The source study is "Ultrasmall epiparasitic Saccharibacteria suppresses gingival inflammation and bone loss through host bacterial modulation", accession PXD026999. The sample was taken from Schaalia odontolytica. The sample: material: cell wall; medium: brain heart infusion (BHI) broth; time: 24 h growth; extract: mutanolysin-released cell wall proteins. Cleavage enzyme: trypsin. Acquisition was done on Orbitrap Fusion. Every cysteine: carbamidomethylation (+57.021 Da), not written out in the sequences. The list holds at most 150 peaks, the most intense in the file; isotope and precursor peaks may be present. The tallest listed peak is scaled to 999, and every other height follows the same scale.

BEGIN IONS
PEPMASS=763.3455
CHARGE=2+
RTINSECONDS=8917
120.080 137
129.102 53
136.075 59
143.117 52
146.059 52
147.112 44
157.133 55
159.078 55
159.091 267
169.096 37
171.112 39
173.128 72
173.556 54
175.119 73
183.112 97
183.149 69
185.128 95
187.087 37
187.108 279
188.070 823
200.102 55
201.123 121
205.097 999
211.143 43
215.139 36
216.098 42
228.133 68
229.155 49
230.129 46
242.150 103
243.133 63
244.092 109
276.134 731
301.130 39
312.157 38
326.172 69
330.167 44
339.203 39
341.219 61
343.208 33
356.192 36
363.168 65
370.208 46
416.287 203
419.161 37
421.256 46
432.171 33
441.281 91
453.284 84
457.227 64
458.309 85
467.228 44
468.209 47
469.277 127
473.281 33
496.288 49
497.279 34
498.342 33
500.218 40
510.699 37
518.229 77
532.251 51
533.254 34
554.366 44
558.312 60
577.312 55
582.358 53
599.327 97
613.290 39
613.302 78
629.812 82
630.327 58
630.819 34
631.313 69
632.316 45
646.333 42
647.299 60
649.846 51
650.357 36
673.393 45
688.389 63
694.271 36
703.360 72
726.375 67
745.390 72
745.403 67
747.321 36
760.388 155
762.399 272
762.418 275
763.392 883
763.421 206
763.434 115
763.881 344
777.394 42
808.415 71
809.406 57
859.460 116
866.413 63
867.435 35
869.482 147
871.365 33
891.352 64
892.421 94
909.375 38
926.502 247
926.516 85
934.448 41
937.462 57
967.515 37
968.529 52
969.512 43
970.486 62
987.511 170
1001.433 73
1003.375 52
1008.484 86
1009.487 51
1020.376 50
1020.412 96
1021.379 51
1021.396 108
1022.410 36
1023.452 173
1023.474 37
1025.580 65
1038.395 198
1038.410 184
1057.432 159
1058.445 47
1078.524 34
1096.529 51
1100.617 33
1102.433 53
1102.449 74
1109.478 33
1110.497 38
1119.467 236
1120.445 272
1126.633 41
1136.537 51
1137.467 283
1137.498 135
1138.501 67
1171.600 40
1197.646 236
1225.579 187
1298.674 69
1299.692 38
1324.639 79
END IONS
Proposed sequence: GDAFSTDNTEVIAW
Probability: 0.85
Formula: C67H96N16O25; Error: +2.1 ppm; Neutral mass: 1524.676 Da; Termini: one end was not made by the enzyme
Labelled peaks: 120.080 -> imm(F) | 159.091 -> imm(W) | 187.087 -> y1-H2O | 205.097 -> y1 | 216.098 -> a3 | 244.092 -> b3 | 276.134 -> y2 | 312.157 -> internal TEV-H2O | 330.167 -> internal TEV | 432.171 -> internal TDNT | 694.271 -> b7 | 891.352 -> b9-H2O | 1021.379 -> b10-NH3 | 1038.395 -> b10 | 1109.478 -> a11 | 1119.467 -> b11-H2O | 1120.445 -> b11-NH3 | 1137.467 -> b11